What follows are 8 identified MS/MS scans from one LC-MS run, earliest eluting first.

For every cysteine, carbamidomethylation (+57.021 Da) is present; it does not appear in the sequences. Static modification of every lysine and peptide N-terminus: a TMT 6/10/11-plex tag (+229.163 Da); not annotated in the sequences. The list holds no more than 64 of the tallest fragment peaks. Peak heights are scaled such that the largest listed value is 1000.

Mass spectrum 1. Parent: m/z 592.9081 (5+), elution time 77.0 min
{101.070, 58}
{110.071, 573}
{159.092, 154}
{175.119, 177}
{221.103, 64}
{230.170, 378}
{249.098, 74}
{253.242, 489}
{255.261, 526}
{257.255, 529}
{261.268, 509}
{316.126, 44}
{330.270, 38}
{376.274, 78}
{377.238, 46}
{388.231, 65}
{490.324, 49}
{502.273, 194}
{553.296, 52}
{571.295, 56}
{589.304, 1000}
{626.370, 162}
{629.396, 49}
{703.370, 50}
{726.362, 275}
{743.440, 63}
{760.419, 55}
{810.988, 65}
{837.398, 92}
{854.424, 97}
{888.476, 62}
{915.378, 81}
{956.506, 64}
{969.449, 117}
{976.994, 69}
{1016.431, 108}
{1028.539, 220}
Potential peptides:
  FLRNETDNQTKWDQHSNNVR (0.99)
Chemical formula: C121[13C]8H200N38[15N]2O40 | Cleavages seen: 10 of 19 | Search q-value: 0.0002 | Precursor neutral mass: 2959.504 Da
Explained peaks: 175.119 is y1 | 388.231 is y3 | 502.273 is y4 | 589.304 is y5 | 726.362 is y6 | 854.424 is y7 | 969.449 is y8 | 377.238 is b1 | 490.324 is b2 | 553.296 is b7++ | 571.295 is y5-H2O | 837.398 is y7-NH3 | 629.396 is b3-NH3 | 743.440 is b4-NH3 | 316.126 is int SNN | 760.419 is int TKWD | 101.070 is immonium Q | 110.071 is immonium H | 159.092 is immonium W | 230.170 is cleaved tag

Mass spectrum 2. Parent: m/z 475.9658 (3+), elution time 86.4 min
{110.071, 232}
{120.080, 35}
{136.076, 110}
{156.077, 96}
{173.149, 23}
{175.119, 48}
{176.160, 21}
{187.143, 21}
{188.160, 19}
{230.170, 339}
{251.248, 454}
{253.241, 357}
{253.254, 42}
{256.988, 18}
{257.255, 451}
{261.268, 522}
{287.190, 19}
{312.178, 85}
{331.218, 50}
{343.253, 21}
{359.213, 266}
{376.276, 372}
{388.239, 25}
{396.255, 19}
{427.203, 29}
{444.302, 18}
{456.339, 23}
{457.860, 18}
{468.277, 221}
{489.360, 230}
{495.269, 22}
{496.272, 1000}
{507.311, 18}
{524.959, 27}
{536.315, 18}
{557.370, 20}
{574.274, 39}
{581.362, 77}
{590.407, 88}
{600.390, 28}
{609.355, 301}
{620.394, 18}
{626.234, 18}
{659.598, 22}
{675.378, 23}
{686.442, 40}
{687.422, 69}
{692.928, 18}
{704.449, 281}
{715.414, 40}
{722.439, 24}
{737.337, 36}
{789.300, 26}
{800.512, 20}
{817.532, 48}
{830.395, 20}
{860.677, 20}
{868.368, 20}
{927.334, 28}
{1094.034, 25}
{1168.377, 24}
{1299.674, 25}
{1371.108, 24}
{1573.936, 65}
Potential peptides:
  EHLINTLK (0.99)
Chemical formula: C59[13C]8H114N14[15N]2O17 | Cleavages seen: 7 of 7 | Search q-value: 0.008 | Precursor neutral mass: 1424.876 Da
Explained peaks: 376.276 is y1 | 489.360 is y2 | 590.407 is y3 | 704.449 is y4 | 817.532 is y5 | 359.213 is b1 | 496.272 is b2 | 609.355 is b3 | 722.439 is b4 | 287.190 is y3-NH3++ | 686.442 is y4-H2O | 687.422 is y4-NH3 | 800.512 is y5-NH3 | 331.218 is a1 | 468.277 is a2 | 581.362 is a3 | 110.071 is immonium H | 230.170 is cleaved tag

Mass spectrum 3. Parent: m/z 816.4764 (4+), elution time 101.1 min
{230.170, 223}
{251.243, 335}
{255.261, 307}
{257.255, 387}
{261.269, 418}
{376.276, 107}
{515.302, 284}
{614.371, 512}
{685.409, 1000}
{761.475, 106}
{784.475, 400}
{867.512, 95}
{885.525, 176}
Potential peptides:
  GVEVAVTTPGDGTNYPKKGQTVK (0.90)
Chemical formula: C134[13C]16H248N32[15N]4O43 | Cleavages seen: 7 of 22 | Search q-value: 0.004 | Precursor neutral mass: 3261.876 Da
Explained peaks: 376.276 is y1 | 761.475 is y5 | 515.302 is b3 | 614.371 is b4 | 685.409 is b5 | 784.475 is b6 | 885.525 is b7 | 867.512 is b7-H2O | 230.170 is cleaved tag

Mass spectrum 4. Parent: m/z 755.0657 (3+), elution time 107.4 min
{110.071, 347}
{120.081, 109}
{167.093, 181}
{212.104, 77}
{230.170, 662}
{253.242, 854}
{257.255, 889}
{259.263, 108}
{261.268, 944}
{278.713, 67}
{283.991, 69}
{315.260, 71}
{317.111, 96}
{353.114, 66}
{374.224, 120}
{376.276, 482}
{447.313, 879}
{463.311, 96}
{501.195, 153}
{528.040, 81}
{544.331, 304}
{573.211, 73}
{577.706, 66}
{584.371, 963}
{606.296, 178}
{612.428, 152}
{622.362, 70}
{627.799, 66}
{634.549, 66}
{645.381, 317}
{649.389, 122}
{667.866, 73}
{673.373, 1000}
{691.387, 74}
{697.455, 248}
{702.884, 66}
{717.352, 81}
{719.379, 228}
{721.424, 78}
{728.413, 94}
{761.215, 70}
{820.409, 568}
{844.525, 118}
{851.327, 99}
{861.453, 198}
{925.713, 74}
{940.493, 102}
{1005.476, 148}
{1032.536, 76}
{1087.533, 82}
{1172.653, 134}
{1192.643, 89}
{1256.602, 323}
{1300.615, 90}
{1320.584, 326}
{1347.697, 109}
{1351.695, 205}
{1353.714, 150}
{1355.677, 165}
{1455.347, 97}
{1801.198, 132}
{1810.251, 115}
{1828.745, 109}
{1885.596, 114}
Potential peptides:
  GSLGEM[Oxidation]PSSGGDVFIHAK (0.99)
Chemical formula: C93[13C]8H161N23[15N]2O31S | Cleavages seen: 11 of 17 | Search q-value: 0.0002 | Precursor neutral mass: 2262.175 Da
Explained peaks: 376.276 is y1 | 447.313 is y2 | 584.371 is y3 | 697.455 is y4 | 844.525 is y5 | 1172.653 is y9 | 374.224 is b2 | 544.331 is b4 | 673.373 is b5 | 820.409 is b6 | 1320.584 is b12 | 940.493 is b8-CH4SO | 1256.602 is b12-CH4SO | 645.381 is a5 | 317.111 is int SGGD | 501.195 is int PSSGGD | 110.071 is immonium H | 120.081 is immonium F | 230.170 is cleaved tag

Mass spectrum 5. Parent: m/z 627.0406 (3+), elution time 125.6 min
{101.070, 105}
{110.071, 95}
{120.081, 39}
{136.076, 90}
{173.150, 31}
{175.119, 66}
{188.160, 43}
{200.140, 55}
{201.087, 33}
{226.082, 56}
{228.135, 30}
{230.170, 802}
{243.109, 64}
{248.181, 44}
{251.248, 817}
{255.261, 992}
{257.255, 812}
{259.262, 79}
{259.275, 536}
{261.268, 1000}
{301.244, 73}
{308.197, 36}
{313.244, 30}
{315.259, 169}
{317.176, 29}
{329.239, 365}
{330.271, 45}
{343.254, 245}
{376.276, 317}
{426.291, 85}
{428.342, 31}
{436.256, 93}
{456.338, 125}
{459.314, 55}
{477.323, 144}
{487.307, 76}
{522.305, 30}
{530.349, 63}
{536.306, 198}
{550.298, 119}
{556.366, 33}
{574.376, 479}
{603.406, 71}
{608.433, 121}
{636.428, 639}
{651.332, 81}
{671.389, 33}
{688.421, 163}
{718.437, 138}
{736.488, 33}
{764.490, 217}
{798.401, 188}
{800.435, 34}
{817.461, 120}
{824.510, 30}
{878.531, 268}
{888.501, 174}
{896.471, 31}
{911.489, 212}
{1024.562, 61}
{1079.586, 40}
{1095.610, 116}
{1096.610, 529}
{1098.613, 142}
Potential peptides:
  VPPIQNIAENPTK (0.99)
Chemical formula: C79[13C]8H145N19[15N]2O24 | Cleavages seen: 11 of 12 | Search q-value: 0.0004 | Precursor neutral mass: 1878.100 Da
Explained peaks: 376.276 is y1 | 477.323 is y2 | 574.376 is y3 | 688.421 is y4 | 817.461 is y5 | 888.501 is y6 | 329.239 is b1 | 426.291 is b2 | 636.428 is b4 | 764.490 is b5 | 878.531 is b6 | 459.314 is y2-H2O | 556.366 is y3-H2O | 671.389 is y4-NH3 | 800.435 is y5-NH3 | 301.244 is a1 | 608.433 is a4 | 736.488 is a5 | 308.197 is int PPI | 436.256 is int PPIQ | 550.298 is int PPIQN | 101.070 is immonium Q | 230.170 is cleaved tag

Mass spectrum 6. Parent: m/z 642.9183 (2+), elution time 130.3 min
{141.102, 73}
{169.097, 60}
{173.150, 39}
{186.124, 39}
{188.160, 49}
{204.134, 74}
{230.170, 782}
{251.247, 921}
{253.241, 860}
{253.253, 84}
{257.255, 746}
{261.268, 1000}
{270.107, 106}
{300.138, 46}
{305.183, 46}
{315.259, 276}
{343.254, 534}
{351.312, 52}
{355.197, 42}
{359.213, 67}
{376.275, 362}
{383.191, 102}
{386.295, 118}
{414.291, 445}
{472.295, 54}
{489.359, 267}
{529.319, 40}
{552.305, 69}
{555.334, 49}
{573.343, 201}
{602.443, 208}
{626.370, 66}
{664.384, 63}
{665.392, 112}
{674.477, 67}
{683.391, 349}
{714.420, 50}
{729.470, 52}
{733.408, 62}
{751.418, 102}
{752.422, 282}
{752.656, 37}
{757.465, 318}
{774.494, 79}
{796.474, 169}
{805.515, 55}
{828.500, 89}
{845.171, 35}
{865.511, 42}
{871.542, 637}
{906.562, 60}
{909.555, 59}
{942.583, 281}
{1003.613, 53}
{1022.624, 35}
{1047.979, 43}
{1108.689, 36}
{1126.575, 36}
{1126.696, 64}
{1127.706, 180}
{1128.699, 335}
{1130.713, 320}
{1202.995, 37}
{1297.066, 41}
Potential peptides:
  LAPGDLIK (0.95)
Chemical formula: C54[13C]8H107N11[15N]2O15 | Cleavages seen: 6 of 7 | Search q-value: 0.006 | Precursor neutral mass: 1283.822 Da
Explained peaks: 376.275 is y1 | 489.359 is y2 | 602.443 is y3 | 774.494 is y5 | 871.542 is y6 | 942.583 is y7 | 343.254 is b1 | 414.291 is b2 | 683.391 is b5 | 796.474 is b6 | 909.555 is b7 | 757.465 is y5-NH3 | 315.259 is a1 | 386.295 is a2 | 270.107 is int PGD | 383.191 is int PGDL | 230.170 is cleaved tag

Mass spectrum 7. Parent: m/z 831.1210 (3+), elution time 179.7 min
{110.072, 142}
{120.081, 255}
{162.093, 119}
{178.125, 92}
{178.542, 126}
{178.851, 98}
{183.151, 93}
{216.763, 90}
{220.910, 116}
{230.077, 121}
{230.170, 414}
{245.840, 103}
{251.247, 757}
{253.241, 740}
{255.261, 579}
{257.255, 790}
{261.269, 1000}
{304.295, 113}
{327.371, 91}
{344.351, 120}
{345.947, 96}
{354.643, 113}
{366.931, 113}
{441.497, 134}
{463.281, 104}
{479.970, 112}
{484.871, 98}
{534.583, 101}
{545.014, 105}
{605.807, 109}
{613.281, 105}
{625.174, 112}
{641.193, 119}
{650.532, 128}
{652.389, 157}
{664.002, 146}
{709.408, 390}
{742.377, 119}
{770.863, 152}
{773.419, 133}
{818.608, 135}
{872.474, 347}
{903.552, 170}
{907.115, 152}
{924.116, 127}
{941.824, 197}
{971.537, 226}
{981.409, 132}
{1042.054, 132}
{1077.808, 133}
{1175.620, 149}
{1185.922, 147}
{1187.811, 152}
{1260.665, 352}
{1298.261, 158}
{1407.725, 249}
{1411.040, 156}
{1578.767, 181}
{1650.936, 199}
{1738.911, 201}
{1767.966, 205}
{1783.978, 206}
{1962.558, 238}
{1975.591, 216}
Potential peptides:
  WKDADADFIVYGFEK (0.90)
Chemical formula: C110[13C]12H178N21[15N]3O31 | Cleavages seen: 6 of 14 | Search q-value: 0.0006 | Precursor neutral mass: 2490.341 Da
Explained peaks: 652.389 is y3 | 709.408 is y4 | 872.474 is y5 | 971.537 is y6 | 1260.665 is b7 | 1407.725 is b8 | 120.081 is immonium F | 230.170 is cleaved tag

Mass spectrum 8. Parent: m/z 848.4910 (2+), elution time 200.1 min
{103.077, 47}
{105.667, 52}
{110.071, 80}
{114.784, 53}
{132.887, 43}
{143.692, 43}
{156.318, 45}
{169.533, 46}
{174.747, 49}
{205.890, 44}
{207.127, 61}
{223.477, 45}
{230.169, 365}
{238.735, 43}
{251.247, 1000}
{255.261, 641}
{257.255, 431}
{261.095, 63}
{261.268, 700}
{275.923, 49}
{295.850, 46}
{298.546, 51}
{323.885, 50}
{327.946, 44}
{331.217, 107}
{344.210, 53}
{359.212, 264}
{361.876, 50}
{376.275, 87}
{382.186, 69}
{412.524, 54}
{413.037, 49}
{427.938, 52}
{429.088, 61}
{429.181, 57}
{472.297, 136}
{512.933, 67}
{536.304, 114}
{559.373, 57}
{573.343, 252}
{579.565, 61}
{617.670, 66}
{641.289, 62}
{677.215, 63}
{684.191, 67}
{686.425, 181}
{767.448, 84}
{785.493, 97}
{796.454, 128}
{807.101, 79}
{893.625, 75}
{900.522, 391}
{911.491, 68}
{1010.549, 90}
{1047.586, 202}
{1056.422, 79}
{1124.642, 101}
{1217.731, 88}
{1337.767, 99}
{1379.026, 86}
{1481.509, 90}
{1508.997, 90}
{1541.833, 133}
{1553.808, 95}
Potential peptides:
  ELTLVDFLCK (0.99)
Chemical formula: C72[13C]8H132N14[15N]2O21S | Cleavages seen: 9 of 9 | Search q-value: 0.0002 | Precursor neutral mass: 1694.967 Da
Explained peaks: 376.275 is y1 | 536.304 is y2 | 796.454 is y4 | 911.491 is y5 | 1010.549 is y6 | 1337.767 is y9 | 359.212 is b1 | 472.297 is b2 | 573.343 is b3 | 686.425 is b4 | 785.493 is b5 | 900.522 is b6 | 1047.586 is b7 | 331.217 is a1 | 230.169 is cleaved tag

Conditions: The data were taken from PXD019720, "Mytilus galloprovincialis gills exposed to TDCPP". Species: Mytilus galloprovincialis. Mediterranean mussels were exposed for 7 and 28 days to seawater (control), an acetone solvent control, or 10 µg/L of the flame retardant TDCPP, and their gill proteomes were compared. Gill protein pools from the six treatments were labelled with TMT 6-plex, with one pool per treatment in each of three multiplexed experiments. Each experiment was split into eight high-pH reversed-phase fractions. Experimental condition: run type: fraction series; material: gills; mixed conditions: control, solvent control (acetone) and TDCPP 10 µg/L at 7 and 28 days; extract: high pH reversed-phase peptide fraction; fraction: fraction 6. The proteins were cleaved with trypsin. Instrument for these spectra: LTQ Orbitrap Elite.